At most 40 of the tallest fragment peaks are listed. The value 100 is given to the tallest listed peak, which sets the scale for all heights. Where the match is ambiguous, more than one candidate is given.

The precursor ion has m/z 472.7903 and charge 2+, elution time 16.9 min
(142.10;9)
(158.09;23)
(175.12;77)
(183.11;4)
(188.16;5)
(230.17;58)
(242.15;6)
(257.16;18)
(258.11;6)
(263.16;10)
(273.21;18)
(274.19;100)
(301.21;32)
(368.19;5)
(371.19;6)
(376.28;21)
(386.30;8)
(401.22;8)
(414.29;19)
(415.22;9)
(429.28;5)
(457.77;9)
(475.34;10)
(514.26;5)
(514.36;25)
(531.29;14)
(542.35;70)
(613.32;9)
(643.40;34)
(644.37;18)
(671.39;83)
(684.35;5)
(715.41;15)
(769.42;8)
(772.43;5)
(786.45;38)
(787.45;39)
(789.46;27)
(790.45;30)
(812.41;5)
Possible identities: {"(+229.16)-ALGAEVR": "fairly confident"}
Chemical formula: C38[13C]4H74N11[15N]O12; Calculated mass: 943.5654 Da; Precursor mass error: +0.7 ppm; Share of listed intensity explained: 69%; Precursor neutral mass: 943.566 Da; Order not fixed by the main ion series: G3-A4
Fragment annotation: y1 +R at 175.12 | y2 +V at 274.19 | y5 +GAE at 531.29 | y6 +L at 644.37 | b1 +(+229.16)-A at 301.21 | b2 +L at 414.29 | b4 +GA at 542.35 | b5 +E at 671.39 | y1-NH3 at 158.09 | y2-NH3 at 257.16 | y5-NH3 at 514.26 | a1 at 273.21 | a2 at 386.30 | a4 at 514.36 | a5 at 643.40 | int(LGA) at 242.15 | int(GAE) at 258.11 | int(LGAE) at 371.19 | intact tag at 230.17

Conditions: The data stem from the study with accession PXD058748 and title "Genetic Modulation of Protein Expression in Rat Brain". The sample was taken from Rattus norvegicus. Recorded for this sample: material: whole brain. Enzyme: trypsin. Data were collected with HCD fragmentation on Orbitrap Fusion.